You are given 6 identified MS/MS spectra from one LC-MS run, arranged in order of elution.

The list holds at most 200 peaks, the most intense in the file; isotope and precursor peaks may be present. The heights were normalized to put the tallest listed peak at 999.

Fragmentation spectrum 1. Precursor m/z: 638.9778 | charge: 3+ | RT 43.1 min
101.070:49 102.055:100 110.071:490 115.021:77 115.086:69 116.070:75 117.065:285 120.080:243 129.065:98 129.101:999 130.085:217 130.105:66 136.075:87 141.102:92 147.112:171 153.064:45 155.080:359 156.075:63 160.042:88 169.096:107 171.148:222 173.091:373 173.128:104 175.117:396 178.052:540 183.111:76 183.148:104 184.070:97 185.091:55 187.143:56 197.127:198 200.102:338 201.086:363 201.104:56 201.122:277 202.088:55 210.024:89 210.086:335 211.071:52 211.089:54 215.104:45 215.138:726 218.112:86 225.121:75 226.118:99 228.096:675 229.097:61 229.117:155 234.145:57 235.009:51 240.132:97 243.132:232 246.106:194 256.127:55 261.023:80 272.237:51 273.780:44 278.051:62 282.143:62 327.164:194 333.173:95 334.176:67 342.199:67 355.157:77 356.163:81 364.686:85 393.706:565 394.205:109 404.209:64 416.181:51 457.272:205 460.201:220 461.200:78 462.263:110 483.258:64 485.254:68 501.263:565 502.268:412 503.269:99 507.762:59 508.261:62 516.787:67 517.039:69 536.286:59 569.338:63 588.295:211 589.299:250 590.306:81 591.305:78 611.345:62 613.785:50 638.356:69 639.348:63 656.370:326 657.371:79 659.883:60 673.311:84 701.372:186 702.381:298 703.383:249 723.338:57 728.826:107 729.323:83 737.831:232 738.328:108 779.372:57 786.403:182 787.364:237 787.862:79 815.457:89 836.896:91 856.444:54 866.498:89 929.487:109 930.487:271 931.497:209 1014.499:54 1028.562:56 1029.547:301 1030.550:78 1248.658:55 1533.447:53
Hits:
#1 EIVVETDDIDHFGNRR: very strong, 99%
Calculated monoisotopic mass: 1913.9232 Da
Precursor mass error: -6.0 ppm
Explained intensity: 24%
Protein: DNA-directed RNA polymerase subunit beta (rpoB, Q9L0L0)
Peak annotations:
ion	m/z
y1	175.12
y6	786.40
y6++	393.71
y8++	507.76
y11++	673.31
y12++	737.83
y13++	787.36
y14++	836.90
b2	243.13
b3	342.20
b9	1014.50
y4-NH3	485.25
y10-H2O++	613.79
y12-H2O++	728.83
b2-H2O	225.12
a1	102.06
a2	215.14
H immonium	110.07
F immonium	120.08
y6++ 13C	394.21
y8++ 13C	508.26
y12-H2O++ 13C	729.32
y12++ 13C	738.33
y13++ 13C	787.86

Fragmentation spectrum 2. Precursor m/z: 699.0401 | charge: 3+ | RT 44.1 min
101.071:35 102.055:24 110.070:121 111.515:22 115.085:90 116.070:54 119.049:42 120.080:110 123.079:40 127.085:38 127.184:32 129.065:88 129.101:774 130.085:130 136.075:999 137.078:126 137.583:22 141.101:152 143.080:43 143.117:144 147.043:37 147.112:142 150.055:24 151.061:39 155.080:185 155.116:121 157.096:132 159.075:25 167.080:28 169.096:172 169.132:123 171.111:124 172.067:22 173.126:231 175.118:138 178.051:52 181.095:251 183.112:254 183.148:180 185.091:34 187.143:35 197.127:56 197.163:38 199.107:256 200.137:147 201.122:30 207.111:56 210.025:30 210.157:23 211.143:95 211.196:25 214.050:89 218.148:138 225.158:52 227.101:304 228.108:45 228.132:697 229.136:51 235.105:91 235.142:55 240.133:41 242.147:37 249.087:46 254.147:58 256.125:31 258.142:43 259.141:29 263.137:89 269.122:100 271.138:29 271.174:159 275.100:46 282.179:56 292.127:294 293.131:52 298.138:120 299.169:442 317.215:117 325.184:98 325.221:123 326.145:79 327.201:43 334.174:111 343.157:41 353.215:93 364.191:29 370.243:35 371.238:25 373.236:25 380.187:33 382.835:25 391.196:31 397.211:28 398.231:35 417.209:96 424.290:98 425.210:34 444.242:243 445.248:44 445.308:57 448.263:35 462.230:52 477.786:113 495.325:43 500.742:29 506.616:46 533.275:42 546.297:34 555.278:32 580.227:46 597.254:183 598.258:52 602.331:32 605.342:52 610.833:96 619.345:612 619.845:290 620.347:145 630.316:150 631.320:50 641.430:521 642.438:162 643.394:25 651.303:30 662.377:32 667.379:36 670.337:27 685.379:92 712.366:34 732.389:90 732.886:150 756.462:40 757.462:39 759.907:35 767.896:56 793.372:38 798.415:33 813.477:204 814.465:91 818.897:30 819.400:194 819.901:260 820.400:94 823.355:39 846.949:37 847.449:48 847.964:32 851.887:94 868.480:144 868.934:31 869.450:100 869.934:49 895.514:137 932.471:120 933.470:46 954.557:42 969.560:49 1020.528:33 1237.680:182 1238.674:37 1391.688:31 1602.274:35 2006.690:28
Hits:
#1 AGVAVYAPEPGNGVGDPVKVAK: very strong, 99%
Calculated monoisotopic mass: 2094.1110 Da
Precursor mass error: -6.0 ppm
Explained intensity: 47%
Protein: Signal recognition particle protein (ffh, O69874)
Peak annotations:
ion	m/z
y1	147.11
y2	218.15
y3	317.22
y4	445.31
y6	641.43
y7	756.46
y8	813.48
y10	969.56
y13	1237.68
y13++	619.35
y15++	732.39
b2	129.07
b3	228.13
b4	299.17
b5	398.23
y1-H2O	129.10
y1-NH3	130.09
y2-NH3	201.12
y9-NH3	895.51
y9-NH3++	448.26
y13-NH3++	610.83
a2	101.07
a3	200.14
a4	271.17
a5	370.24
internal-PGN	269.12
internal-NGV	271.14
internal-APE	298.14
internal-PVK	325.22
internal-PGNG	326.15
internal-GVAV	327.20
internal-AVY	334.17
internal-PVKV	424.29
internal-PGNGV	425.21
internal-PVKVA	495.33
E immonium	102.06
Y immonium	136.08
Y immonium 13C	137.08
b3 13C	229.14
y13++ 13C	619.85
y13++ 13C2	620.35
y6 13C	642.44
y15++ 13C	732.89
y7 13C	757.46
y13 13C	1238.67

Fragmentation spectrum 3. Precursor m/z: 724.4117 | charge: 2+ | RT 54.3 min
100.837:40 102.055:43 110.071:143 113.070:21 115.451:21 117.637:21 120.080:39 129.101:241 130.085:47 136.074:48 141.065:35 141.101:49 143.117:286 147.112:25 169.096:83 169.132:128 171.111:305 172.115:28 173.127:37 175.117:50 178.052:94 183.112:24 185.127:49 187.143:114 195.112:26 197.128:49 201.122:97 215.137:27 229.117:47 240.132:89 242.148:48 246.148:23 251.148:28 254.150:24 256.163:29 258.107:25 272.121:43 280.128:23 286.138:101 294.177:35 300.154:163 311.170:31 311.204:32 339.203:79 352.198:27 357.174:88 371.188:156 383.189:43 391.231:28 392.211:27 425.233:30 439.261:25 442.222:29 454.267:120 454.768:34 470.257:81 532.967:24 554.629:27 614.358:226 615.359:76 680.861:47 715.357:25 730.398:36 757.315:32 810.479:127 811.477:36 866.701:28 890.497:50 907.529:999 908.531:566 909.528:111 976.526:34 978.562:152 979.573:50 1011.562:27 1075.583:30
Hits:
#1 AVADLAPPVPAAVTR: very strong, 99%
Calculated monoisotopic mass: 1446.8195 Da
Precursor mass error: -7.3 ppm
Explained intensity: 72%
Protein: DUF2344 domain-containing protein (SCO2600, Q9L1H7)
Peak annotations:
ion	m/z
y1	175.12
y6	614.36
y8	810.48
y9	907.53
y9++	454.27
y10	978.56
b2	171.11
b3	242.15
b4	357.17
b5	470.26
y9-NH3	890.50
a2	143.12
internal-AP-CO	141.10
internal-AP	169.10
internal-PV-CO	169.13
internal-VT-CO	173.13
internal-VT-H2O	183.11
internal-LA	185.13
internal-PP	195.11
internal-PV	197.13
internal-VT	201.12
internal-DL	229.12
internal-PAA	240.13
internal-VAD	286.14
internal-PPV	294.18
internal-ADL	300.15
internal-ADLA	371.19
internal-PPVP	391.23
b2 13C	172.12
y9++ 13C	454.77
y6 13C	615.36
y8 13C	811.48
y9 13C	908.53
y9 13C2	909.53
y10 13C	979.57

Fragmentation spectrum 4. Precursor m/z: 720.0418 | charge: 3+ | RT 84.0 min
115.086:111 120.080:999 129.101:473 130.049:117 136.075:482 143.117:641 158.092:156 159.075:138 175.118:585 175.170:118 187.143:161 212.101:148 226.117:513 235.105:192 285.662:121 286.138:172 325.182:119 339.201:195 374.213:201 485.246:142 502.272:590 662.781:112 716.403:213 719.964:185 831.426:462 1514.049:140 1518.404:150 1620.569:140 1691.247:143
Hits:
#1 GIDPQIVGLTGEFDTIQAGAR: strong, 90%
Calculated monoisotopic mass: 2157.1066 Da
Precursor mass error: -1.4 ppm
Explained intensity: 63%
Protein: Secreted protein (SCO3966, Q93J40)
Peak annotations:
ion	m/z
y1	175.12
y4	374.21
y5	502.27
y7	716.40
y8	831.43
b3	286.14
y1-NH3	158.09
y5-NH3	485.25
a2	143.12
internal-TG	159.08
internal-PQ	226.12
internal-PQI	339.20
F immonium	120.08

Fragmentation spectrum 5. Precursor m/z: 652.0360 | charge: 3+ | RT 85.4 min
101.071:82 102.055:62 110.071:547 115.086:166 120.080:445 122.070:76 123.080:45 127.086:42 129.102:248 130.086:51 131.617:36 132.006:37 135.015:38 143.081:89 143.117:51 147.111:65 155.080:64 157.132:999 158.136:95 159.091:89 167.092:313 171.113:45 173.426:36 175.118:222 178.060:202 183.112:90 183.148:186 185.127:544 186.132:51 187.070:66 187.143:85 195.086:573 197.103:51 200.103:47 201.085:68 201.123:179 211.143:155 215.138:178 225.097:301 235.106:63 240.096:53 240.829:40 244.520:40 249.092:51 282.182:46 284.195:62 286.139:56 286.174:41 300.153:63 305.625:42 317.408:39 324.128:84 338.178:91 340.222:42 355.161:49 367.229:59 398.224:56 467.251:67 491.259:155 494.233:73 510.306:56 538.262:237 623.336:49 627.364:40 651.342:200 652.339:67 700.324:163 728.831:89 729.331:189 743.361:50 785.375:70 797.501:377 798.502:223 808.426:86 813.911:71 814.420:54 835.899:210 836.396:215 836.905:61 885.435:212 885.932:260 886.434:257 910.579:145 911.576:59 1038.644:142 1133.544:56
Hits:
#1 GHEAVVVSHQLPIWILR: strong, 90%
Calculated monoisotopic mass: 1953.0949 Da
Precursor mass error: -4.4 ppm
Explained intensity: 27%
Protein: Phosphoglycerate mutase (SCO4470, Q9F2R9)
Peak annotations:
ion	m/z
y1	175.12
y6	797.50
y7	910.58
y8	1038.64
b2	195.09
b3	324.13
b5	494.23
a2	167.09
internal-VVS	286.17
internal-EAV	300.15
internal-LPIW	510.31
Q immonium	101.07
E immonium	102.06
H immonium	110.07
W immonium	159.09
y6 13C	798.50
y7 13C	911.58

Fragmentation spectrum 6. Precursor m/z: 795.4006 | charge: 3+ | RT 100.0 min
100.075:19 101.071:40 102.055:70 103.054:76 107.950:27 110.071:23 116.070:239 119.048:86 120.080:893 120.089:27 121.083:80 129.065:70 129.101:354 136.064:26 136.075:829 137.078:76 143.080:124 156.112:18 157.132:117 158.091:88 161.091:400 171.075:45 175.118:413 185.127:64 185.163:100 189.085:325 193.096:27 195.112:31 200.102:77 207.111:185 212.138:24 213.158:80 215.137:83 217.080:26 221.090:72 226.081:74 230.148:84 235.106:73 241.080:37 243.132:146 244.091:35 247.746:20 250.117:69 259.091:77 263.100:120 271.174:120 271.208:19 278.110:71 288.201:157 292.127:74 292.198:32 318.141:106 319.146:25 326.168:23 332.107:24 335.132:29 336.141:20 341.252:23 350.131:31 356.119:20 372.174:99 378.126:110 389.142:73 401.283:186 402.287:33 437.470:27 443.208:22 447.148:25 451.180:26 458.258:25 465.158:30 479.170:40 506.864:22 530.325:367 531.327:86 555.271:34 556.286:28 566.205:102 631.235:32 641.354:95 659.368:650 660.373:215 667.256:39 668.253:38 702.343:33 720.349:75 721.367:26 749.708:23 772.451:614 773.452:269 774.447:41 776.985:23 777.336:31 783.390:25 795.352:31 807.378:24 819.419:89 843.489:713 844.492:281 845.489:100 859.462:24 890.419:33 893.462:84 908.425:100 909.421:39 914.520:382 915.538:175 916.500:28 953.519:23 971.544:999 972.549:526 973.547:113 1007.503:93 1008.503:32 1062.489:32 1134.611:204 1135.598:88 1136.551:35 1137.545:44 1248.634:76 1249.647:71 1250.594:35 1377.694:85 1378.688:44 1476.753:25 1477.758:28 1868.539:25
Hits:
#1 TSFDDTKLVENYGAALEEILR: very strong, 99%
Calculated monoisotopic mass: 2383.1907 Da
Precursor mass error: -4.5 ppm
Explained intensity: 85%
Protein: Large ribosomal subunit protein uL1 (rplA, P48950)
Peak annotations:
ion	m/z
y1	175.12
y2	288.20
y3	401.28
y4	530.33
y5	659.37
y6	772.45
y7	843.49
y8	914.52
y9	971.54
y10	1134.61
y11	1248.63
y12	1377.69
y13	1476.75
y15++	859.46
b2	189.09
b4	451.18
b5	566.21
b6	667.26
b8	908.43
b9	1007.50
b10	1136.55
b11	1250.59
y1-NH3	158.09
y2-NH3	271.17
y5-H2O	641.35
b2-H2O	171.08
b3-H2O	318.14
b7-H2O	777.34
b8-H2O	890.42
a2	161.09
internal-GA-CO	101.07
internal-GA	129.07
internal-AA	143.08
internal-AL-CO	157.13
internal-AL	185.13
internal-LV-CO	185.16
internal-YG-CO	193.10
internal-GAA	200.10
internal-SF-CO	207.11
internal-TK-H2O	212.14
internal-LV	213.16
internal-LE-CO	215.14
internal-DT	217.08
internal-YG	221.09
internal-EN-H2O	226.08
internal-TK	230.15
internal-SF	235.11
internal-EE-H2O	241.08
internal-LE	243.13
internal-EN	244.09
internal-NY-CO	250.12
internal-EE	259.09
internal-FD	263.10
internal-NY	278.11
internal-YGA	292.13
internal-DDT	332.11
internal-NYG	335.13
internal-KLV	341.25
internal-SFD	350.13
internal-LEE	372.17
internal-FDD	378.13
internal-ALEE	443.21
internal-DTKL	458.26
internal-SFDD	465.16
internal-FDDT	479.17
E immonium	102.06
F immonium	120.08
Y immonium	136.08
F immonium 13C	121.08
Y immonium 13C	137.08
b3-H2O 13C	319.15
y3 13C	402.29
y4 13C	531.33
y5 13C	660.37
y6 13C	773.45
y7 13C	844.49
y7 13C2	845.49
b8 13C	909.42
y9 13C	972.55
y9 13C2	973.55
b9 13C	1008.50
b10 13C	1137.55
y11 13C	1249.65
y12 13C	1378.69
y13 13C	1477.76

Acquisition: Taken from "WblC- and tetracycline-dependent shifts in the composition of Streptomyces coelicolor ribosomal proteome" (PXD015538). Organism(s): Streptomyces coelicolor A3(2). Sample conditions: strain: A3(2); material: 70S ribosome fraction; genotype: wblC deletion mutant; treatment: tetracycline; dose: 0.25 µg/ml; time: 2 h. Enzyme: trypsin. Fragmentation by HCD; spectra measured on Q Exactive.